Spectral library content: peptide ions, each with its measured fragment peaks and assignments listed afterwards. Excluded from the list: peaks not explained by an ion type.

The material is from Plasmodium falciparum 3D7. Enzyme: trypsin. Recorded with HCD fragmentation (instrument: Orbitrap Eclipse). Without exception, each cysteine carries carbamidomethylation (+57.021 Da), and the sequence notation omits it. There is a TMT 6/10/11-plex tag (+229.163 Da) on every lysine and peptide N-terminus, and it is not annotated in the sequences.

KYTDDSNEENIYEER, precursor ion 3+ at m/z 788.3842
136.08 135 imm. Y
158.09 54 y1-NH3
175.12 256 y1
230.17 999 cleaved tag
304.16 212 y2
483.79 187 b4++
541.30 344 b5++
576.31 42 b6-NH3++
584.82 62 b6++
587.43 44 b1
596.27 105 y4
641.84 122 b7++
706.36 152 b8++
709.35 45 y5
770.88 145 b9++
819.39 52 b10-NH3++
823.40 96 y6
827.90 150 b10++
952.44 90 y7
1081.48 55 y8
1081.59 42 b5
1282.56 143 y10
1397.58 74 y11
How sure: 99%

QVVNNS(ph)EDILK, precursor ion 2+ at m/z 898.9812
230.17 999 cleaved tag
330.23 271 a1
358.23 756 b1
376.28 460 y1
429.30 137 a2
457.30 438 b2
489.36 208 y2
528.37 52 a3
556.37 205 b3
602.44 201 y3
670.41 139 b4
717.47 74 y4
756.46 21 a5
784.45 85 b5
846.51 50 y5
849.99 152 p-H3PO4++
853.47 42 b6-H3PO4
915.54 71 y6-H3PO4
982.52 30 b7-H3PO4
1029.58 58 y7-H3PO4
1097.54 142 b8-H3PO4
1143.62 76 y8-H3PO4
1210.63 27 b9-H3PO4
1242.69 50 y9-H3PO4
1323.71 23 b10-H3PO4
How sure: 99%